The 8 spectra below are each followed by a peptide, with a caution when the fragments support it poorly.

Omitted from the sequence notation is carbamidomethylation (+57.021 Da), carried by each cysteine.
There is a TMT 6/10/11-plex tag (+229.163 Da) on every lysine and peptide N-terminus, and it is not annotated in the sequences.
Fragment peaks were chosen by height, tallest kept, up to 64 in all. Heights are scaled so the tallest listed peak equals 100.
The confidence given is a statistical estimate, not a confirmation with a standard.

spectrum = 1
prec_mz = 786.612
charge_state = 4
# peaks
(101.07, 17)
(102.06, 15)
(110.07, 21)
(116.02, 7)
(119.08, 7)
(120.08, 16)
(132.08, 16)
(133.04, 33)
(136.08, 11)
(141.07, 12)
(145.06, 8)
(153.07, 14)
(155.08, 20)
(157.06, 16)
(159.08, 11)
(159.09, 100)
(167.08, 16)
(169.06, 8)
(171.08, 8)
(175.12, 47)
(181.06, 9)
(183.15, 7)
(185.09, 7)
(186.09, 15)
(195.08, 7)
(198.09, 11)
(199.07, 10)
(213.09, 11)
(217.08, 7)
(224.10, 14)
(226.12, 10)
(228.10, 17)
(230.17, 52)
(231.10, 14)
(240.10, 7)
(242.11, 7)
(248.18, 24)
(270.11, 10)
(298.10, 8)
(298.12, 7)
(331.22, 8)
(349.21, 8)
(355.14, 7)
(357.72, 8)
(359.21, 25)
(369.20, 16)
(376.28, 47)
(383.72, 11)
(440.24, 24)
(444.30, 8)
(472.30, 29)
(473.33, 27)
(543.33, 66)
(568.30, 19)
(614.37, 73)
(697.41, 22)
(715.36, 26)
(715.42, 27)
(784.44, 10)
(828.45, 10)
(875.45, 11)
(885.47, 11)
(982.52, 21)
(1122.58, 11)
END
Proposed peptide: unidentified

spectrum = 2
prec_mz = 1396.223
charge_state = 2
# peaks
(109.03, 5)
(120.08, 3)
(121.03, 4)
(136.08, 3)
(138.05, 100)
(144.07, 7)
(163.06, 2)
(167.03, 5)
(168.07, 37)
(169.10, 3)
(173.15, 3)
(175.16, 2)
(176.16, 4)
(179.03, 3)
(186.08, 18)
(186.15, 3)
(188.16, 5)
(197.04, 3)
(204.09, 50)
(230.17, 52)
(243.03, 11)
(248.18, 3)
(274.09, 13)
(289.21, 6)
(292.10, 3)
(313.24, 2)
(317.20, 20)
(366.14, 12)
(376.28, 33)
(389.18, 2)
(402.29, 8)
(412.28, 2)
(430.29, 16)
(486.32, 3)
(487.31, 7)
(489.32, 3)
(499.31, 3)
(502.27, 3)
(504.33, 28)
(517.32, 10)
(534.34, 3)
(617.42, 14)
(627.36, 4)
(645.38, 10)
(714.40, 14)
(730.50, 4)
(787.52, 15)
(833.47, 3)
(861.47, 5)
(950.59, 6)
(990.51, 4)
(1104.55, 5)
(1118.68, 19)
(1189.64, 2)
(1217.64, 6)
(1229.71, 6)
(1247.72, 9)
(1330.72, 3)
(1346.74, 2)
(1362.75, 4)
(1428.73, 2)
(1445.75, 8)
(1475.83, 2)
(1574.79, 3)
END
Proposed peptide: no reliable match

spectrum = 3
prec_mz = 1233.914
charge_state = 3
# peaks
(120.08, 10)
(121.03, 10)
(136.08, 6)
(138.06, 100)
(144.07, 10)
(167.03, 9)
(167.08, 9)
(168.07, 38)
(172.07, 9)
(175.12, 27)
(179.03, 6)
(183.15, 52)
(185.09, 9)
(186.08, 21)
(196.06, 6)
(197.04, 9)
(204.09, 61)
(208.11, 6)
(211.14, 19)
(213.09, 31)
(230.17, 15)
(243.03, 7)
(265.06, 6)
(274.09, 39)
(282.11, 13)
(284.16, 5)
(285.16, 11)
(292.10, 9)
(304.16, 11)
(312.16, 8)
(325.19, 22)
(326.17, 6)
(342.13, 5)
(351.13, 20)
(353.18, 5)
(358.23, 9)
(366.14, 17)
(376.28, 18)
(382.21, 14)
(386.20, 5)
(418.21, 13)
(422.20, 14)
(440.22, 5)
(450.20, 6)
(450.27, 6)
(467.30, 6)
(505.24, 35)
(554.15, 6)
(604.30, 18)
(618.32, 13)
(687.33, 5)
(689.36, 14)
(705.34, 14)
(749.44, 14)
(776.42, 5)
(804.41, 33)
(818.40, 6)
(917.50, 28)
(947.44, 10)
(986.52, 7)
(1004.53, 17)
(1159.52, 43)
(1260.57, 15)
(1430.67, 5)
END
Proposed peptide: not identified

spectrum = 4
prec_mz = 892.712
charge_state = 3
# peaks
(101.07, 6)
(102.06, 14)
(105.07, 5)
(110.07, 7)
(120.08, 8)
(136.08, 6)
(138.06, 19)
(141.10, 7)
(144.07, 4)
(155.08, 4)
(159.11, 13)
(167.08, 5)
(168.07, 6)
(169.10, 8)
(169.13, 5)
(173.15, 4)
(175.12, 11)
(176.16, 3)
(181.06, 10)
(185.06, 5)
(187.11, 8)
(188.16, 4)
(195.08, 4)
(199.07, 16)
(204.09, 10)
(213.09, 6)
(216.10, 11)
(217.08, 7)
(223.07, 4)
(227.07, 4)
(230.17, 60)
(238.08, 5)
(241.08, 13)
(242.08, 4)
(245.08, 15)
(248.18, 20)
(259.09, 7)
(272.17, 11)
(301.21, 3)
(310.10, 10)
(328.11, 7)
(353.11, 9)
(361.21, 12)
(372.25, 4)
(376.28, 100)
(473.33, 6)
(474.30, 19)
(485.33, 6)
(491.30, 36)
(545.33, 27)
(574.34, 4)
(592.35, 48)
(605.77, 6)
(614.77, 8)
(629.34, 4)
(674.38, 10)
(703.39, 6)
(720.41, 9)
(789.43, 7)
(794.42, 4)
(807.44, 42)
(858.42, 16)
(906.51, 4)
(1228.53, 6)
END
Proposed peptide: none found

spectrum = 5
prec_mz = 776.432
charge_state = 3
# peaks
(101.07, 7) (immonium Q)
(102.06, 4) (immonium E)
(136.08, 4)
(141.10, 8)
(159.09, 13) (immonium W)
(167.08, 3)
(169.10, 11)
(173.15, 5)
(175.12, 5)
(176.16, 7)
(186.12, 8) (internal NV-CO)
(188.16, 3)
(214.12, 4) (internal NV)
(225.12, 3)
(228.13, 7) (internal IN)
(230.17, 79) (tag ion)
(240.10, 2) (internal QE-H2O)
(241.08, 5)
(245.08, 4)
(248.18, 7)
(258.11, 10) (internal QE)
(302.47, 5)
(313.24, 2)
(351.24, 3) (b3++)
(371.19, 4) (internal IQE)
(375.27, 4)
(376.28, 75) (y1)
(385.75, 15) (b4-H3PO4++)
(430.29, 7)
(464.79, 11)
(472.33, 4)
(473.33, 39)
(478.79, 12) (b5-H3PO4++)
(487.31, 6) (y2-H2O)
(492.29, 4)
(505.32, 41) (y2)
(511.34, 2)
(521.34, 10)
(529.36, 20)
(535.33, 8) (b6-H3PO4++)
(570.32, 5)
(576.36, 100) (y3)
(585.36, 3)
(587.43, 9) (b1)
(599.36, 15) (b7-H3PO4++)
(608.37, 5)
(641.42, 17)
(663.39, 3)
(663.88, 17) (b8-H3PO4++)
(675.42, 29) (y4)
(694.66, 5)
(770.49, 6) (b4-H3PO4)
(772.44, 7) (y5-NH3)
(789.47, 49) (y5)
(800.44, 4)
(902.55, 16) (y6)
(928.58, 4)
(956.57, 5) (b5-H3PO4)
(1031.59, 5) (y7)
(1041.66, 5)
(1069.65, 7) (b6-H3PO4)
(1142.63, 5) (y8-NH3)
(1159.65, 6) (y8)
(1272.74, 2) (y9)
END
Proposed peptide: KGGS[+79.9663]WIQEINVAEK with an M+1 precursor
How sure: very strong
Other contenders: none in contention
Intensity explained: 72% | Taxon: Homo sapiens

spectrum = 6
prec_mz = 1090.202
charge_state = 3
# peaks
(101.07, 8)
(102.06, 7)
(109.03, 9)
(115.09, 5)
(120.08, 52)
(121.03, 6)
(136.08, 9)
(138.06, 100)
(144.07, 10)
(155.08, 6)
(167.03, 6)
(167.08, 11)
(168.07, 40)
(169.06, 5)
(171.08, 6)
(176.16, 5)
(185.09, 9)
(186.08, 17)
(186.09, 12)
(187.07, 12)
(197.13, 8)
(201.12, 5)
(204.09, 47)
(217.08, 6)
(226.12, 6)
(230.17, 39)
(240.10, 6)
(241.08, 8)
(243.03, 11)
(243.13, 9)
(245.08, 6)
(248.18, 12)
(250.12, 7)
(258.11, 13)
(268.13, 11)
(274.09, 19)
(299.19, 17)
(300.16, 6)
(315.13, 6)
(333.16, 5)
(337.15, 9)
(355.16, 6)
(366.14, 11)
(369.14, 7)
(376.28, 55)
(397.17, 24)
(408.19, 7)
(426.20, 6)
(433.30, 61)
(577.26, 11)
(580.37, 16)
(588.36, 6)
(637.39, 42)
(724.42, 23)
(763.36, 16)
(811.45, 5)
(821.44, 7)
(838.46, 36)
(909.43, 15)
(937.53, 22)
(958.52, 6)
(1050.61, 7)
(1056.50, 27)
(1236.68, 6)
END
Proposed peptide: not identified

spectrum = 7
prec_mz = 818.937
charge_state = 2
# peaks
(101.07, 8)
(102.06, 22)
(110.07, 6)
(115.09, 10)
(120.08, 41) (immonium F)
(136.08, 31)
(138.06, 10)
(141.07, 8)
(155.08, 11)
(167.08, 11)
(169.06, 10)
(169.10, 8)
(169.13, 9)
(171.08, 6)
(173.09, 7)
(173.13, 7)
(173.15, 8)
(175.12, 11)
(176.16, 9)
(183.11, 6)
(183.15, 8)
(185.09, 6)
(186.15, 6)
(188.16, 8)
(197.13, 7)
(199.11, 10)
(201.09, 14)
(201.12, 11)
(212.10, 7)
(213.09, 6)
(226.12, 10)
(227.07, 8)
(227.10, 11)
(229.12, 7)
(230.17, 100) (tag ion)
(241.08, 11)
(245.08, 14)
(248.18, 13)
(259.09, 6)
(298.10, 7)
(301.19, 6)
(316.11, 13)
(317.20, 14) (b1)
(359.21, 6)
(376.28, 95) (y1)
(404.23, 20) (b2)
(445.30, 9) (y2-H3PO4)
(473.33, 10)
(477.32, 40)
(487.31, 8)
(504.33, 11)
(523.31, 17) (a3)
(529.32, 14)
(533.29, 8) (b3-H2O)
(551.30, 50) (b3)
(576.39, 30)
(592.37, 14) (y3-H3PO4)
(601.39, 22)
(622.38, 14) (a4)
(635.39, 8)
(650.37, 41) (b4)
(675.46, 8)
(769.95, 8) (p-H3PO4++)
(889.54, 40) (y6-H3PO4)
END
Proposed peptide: SSFVPSLFS[+79.9663]K
How sure: strong
Other contenders: none in contention
Intensity explained: 47% | Taxon: Homo sapiens

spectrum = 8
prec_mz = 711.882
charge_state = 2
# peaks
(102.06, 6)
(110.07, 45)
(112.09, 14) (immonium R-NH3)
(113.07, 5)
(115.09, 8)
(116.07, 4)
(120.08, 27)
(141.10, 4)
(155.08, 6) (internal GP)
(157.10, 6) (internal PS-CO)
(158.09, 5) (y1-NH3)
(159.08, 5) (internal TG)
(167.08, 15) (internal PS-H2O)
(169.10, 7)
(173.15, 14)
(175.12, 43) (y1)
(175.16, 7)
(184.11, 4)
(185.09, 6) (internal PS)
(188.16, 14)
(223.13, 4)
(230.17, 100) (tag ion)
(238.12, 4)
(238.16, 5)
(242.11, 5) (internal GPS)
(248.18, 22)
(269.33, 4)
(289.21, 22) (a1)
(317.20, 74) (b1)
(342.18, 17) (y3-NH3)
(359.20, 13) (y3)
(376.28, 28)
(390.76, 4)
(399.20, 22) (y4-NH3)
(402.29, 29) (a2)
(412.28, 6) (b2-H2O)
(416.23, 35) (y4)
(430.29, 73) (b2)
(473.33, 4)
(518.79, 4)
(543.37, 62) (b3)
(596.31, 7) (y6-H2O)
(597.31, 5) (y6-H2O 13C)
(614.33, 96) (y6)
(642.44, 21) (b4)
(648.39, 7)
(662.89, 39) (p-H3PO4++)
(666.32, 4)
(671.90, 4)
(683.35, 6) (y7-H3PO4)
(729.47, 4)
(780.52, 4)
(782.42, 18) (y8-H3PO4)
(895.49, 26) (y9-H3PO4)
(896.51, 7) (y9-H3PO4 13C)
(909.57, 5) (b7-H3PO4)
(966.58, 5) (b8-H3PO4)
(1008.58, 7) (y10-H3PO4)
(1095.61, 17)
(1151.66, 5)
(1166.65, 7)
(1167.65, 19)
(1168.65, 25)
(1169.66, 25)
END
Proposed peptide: SILVS[+79.9663]PTGPSR
How sure: very strong
Other contenders: none in contention
Intensity explained: 70% | Taxon: Homo sapiens

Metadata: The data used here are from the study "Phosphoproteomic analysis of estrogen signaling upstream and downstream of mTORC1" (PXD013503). The sample originates from Homo sapiens. The study examines how estrogen signaling in breast cancer cells acts upstream and downstream of mTORC1 by comparing phosphoproteomes of cells treated with estrogen alone or with estrogen plus the mTOR inhibitor rapamycin. The samples were TMT-labelled and pooled, and each run holds all conditions mixed. Acquired on Q Exactive.